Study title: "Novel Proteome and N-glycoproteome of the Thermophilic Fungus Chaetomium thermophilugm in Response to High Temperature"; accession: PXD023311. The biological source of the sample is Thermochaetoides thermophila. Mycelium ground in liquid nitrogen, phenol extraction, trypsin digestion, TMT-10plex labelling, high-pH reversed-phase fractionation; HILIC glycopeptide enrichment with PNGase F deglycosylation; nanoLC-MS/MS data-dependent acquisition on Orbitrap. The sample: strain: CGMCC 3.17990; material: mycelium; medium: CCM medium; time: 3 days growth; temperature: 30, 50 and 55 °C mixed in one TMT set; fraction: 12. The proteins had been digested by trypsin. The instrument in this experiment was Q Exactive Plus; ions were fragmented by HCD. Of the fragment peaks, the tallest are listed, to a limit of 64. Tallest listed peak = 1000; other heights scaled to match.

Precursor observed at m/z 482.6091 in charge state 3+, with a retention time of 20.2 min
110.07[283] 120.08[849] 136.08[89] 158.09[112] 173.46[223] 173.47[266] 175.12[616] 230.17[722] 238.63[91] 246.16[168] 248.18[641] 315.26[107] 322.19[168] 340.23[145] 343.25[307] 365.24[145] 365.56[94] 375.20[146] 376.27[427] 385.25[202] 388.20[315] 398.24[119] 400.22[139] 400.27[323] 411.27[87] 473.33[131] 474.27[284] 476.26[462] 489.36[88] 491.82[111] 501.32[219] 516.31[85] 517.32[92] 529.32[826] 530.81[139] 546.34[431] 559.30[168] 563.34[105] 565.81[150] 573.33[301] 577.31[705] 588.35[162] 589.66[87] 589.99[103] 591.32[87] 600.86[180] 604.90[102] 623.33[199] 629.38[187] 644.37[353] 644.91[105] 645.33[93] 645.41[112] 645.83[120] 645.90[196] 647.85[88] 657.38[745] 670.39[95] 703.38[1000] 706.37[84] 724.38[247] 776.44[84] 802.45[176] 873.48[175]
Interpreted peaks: [(175.12, "y(1)"), (246.16, "y(2)"), (375.20, "y(3)"), (474.27, "y(4)"), (573.33, "y(5)"), (644.37, "y(6)"), (343.25, "b(1)"), (517.32, "b(3)"), (588.35, "b(4)"), (703.38, "b(5)"), (802.45, "b(6)"), (873.48, "b(7)"), (158.09, "y(1)-17"), (315.26, "a(1)"), (230.17, "tag ion")]
Best match: (+229.16)-ISSADVAVVEAR - firm
Theoretical neutral mass: 1444.8088 Da; Mass error: -2.3 ppm; Source protein: Eukaryotic translation initiation factor 3 subunit B (PRT1, G0RXS6); Residues whose order the peaks leave open: none